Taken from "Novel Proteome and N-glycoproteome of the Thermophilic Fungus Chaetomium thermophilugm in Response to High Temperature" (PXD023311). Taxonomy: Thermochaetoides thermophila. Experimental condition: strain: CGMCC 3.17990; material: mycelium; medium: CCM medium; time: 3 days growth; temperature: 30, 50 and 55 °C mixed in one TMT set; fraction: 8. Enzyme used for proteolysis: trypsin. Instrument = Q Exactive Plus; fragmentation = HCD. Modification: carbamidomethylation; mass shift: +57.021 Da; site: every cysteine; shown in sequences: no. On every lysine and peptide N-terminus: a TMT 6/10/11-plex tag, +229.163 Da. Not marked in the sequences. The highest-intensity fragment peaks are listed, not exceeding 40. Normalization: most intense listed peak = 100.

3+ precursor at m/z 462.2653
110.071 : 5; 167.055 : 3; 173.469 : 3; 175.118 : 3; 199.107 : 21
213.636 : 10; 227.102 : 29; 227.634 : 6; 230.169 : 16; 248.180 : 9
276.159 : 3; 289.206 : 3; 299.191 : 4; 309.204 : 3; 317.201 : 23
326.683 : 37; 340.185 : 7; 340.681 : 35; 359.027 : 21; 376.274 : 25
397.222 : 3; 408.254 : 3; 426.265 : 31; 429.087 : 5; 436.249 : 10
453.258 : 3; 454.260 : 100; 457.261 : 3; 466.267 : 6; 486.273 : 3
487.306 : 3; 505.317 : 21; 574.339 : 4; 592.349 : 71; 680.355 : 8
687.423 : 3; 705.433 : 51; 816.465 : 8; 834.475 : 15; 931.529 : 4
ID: SHPELSEK (confidence 99%)
PTMs: only the fixed ones
Monoisotopic mass: 1383.7764 Da
Intensity explained: 83%
Cleavages seen: 7 of 7
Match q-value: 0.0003
Taxon: Chaetomium thermophilum
Order taken from the database: none
Fragment annotation:
454.26: b2
592.35: y3
705.43: y4
340.68: b4 2+
426.27: a2
227.10: int(PE)
376.27: y1
317.20: b1
505.32: y2
199.11: int(PE-CO)
230.17: whole tag
834.48: y5
436.25: b2-H2O
680.36: b4
816.47: y5-H2O
340.19: int(PEL)
466.27: y6 2+
227.63: b2 2+
110.07: imm(H)
931.53: y6
574.34: y3-H2O
397.22: b5 2+
289.21: a1
457.26: y6-H2O 2+
487.31: y2-H2O
687.42: y4-H2O
276.16: b3 2+